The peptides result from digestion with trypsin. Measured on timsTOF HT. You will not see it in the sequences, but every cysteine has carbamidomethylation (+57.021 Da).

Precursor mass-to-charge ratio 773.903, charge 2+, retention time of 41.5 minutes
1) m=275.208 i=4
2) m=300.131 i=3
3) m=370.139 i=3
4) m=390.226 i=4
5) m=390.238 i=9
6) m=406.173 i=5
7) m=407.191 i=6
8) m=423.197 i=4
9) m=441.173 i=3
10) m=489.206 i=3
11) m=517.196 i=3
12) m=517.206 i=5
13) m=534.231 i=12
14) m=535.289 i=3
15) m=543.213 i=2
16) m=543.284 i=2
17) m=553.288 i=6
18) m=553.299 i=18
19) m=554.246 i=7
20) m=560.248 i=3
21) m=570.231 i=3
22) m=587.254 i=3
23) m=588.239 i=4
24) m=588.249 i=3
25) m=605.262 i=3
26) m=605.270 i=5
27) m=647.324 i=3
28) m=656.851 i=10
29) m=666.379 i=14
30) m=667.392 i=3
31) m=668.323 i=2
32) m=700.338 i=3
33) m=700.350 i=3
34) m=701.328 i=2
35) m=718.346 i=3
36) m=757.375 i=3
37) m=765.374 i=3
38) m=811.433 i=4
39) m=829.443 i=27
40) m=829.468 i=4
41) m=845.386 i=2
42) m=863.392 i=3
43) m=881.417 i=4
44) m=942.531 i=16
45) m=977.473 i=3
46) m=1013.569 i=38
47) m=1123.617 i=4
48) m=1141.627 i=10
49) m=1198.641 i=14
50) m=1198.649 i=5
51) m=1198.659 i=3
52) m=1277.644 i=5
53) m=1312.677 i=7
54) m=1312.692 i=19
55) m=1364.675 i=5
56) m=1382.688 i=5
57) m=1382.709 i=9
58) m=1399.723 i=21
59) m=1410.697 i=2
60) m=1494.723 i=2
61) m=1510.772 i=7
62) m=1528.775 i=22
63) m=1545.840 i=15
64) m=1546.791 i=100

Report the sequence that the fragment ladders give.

The uncharged mass of the precursor at m/z 773.903 (2+) is 1545.791 Da.

y series from the C-terminal end, starting value H2O + H+ (19.018):
y2 275.208: +256.190 = a mass that would fit K + K
y3 390.238: +115.030 = D
y4 553.299: +163.061 = Y
y5 666.379: +113.080 = L/I
y6 829.443: +163.064 = Y
y7 942.531: +113.088 = L/I
y8 1013.569: +71.038 = A
y9 1141.627: +128.058 = Q
y10 1198.649: +57.022 = G
y11 1312.692: +114.043 = N
y12 1399.723: +87.031 = S
Subtracting the last y ion from MH+: 147.08 = F

b series, reading in from the N-terminus, initial value a proton (1.007):
b(n) 406.173: +405.166 = residues left unassigned
b(n) 534.231: +128.058 = Q
b(n) 605.270: +71.039 = A
b(n) 881.417: +276.147 = a gap that fits L/I + Y (order open)

What the steps support is FSNGQALYLYD[gap 256.190]; they leave the rest open. Leu and Ile weigh the same, so both are written L.

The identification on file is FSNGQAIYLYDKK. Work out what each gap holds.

256.190 Da is KK, whose residues add up to 256.190.
Its calculated mass is 1545.783 Da, and the precursor gives 1545.791.

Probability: 0.99
Annotation: 275.21 [y2], 300.13 [NGQ internal], 390.24 [y3], 406.17 [b4], 407.19 [YDK internal], 517.21 [b5-NH3], 534.23 [b5], 535.29 [y4-H2O], 553.30 [y4], 587.25 [b6-H2O], 588.24 [b6-NH3], 605.27 [b6], 656.85 [y11²⁺], 666.38 [y5], 700.34 [b7-H2O], 701.33 [b7-NH3], 811.43 [y6-H2O], 829.44 [y6], 881.42 [b8], 942.53 [y7], 977.47 [b9-NH3], 1013.57 [y8], 1123.62 [y9-H2O], 1141.63 [y9], 1198.65 [y10], 1312.69 [y11], 1382.69 [b12-H2O], 1399.72 [y12], 1546.79 [parent]